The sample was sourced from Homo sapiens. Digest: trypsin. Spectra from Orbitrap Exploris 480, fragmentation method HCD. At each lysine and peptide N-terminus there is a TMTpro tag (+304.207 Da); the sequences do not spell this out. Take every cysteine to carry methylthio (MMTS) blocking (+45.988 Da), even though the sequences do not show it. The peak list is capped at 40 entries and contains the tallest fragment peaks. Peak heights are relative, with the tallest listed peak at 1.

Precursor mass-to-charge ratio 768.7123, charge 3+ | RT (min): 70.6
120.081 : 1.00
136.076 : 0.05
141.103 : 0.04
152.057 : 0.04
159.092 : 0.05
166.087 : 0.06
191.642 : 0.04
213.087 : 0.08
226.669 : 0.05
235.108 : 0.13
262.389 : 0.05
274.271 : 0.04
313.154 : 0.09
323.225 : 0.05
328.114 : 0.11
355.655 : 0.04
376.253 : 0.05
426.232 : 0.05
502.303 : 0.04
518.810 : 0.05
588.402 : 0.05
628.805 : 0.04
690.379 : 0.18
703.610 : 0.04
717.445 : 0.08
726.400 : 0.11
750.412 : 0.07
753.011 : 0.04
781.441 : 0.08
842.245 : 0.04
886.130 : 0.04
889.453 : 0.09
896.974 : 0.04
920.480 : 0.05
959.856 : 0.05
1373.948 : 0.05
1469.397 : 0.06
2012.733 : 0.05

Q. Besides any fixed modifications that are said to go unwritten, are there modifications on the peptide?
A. No modification to report.

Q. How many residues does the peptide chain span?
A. 17 residues in total.

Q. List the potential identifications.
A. AIVEYRDLDAPDDVDFF
Est. probability: 99%

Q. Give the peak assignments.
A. Imm-F (120.081) | b9^2 (690.379) | internal PDD (328.114) | b13^2 (889.453) | y2 (313.154) | internal PD (213.087) | b4 (717.445) | y1 (166.087) | Imm-Y (136.076) | b1 (376.253) | b6^2 (518.810) | b3 (588.402)

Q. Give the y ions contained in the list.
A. y1 and y2.

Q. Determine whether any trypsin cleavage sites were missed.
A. The sequence shows 1: after R6.

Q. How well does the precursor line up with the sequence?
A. The calculated m/z comes out at 768.7167, for an error of -5.7 ppm.